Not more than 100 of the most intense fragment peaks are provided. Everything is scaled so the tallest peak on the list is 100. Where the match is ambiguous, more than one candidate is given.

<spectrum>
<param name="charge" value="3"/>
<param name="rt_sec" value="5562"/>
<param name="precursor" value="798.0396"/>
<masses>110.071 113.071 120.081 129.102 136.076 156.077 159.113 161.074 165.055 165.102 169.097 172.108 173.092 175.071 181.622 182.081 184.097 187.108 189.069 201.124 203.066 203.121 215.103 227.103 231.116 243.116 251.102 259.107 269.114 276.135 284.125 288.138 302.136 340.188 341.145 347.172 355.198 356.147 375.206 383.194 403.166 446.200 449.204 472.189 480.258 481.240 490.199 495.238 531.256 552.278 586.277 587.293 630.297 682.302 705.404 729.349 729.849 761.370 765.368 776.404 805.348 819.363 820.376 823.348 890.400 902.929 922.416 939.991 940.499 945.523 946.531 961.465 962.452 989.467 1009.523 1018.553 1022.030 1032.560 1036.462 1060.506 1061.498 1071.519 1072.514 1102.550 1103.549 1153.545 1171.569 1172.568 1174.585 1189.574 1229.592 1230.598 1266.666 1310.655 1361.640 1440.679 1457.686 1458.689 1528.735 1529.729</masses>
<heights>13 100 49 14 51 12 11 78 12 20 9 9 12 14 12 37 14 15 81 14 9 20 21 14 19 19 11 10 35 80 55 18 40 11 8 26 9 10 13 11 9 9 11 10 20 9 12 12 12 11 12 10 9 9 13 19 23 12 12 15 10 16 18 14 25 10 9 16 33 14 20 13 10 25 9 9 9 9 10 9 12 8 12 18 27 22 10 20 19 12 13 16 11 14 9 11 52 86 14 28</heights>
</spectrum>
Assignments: 182.081 = y1 +Y | 269.114 = y2 +S | 356.147 = y3 +S | 776.404 = y7 | 1071.519 = y10 +GTH | 1172.568 = y11 +T | 1229.592 = y12 +G | 1457.686 = y14 +PM | 729.349 = y14^2+ | 1528.735 = y15 +A | 189.069 = b2 +GM | 288.138 = b3 +V | 403.166 = b4 +D | 490.199 = b5 +S | 962.452 = b19^2+ | 251.102 = y2-H2O | 820.376 = y16-NH3^2+ | 472.189 = b5-H2O | 161.074 = a2 | 284.125 = internal-VDS-H2O | 302.136 = internal-VDS | 347.172 = internal-FQA | 375.206 = internal-VFQ | 449.204 = internal-DSVF | 110.071 = Imm-H | 120.081 = Imm-F | 136.076 = Imm-Y | 729.849 = y14^2+ 13C | 1230.598 = y12 13C | 1458.689 = y14 13C
Proposed peptide: GMVDSVFQAPMGTGTHHAVLSSY
Confidence in the match: 99%
Modifications: none; Elemental formula: C104H158N28O33S2; Calculated monoisotopic mass: 2391.0988 Da; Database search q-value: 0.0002; Measured neutral mass: 2391.097 Da; Residues whose order the peaks leave open: G1-M2, V6-Q8, P10-M11, G14-H16, H17-V19

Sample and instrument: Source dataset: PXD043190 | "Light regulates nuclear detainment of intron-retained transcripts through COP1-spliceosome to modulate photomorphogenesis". The sample derives from Arabidopsis thaliana. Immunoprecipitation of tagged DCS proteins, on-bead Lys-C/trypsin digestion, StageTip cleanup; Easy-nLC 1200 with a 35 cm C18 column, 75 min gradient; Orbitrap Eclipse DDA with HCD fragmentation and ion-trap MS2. Experimental condition: genotype: DCS3 overexpression (HA tag); treatment: immunoprecipitation bait DCS3 (HA tag). Proteins were subjected to digestion with trypsin. These are HCD spectra.